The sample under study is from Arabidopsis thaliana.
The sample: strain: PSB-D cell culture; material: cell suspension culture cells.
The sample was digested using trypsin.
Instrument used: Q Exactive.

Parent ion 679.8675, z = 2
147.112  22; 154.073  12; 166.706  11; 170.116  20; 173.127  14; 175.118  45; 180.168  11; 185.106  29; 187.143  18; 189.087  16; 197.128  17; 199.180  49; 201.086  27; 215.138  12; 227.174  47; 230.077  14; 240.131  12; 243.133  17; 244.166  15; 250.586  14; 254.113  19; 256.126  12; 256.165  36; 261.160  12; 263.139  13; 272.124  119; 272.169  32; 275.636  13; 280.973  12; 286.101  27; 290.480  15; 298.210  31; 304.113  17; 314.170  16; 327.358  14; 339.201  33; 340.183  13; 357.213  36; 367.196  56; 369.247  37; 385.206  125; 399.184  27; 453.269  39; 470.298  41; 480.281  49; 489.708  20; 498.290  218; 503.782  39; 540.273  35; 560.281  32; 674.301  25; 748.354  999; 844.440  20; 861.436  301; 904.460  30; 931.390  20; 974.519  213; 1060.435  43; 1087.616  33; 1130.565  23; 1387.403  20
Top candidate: EAALLIPSSAGSSR 0.90
Mods: none | Molecular formula: C57H99N17O21 | Share of listed intensity explained: 74% | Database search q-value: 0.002
Matched peaks:
175.12 → y1 +R
748.35 → y8
861.44 → y9 +I
974.52 → y10 +L
1087.62 → y11 +L
201.09 → b2 +EA
272.12 → b3 +A
385.21 → b4 +L
498.29 → b5 +L
254.11 → b3-18
367.20 → b4-18
480.28 → b5-18
357.21 → a4
470.30 → a5
199.18 → int(LL-28)
227.17 → int(LL)
256.17 → int(AAL)
298.21 → int(ALL)
369.25 → int(AALL)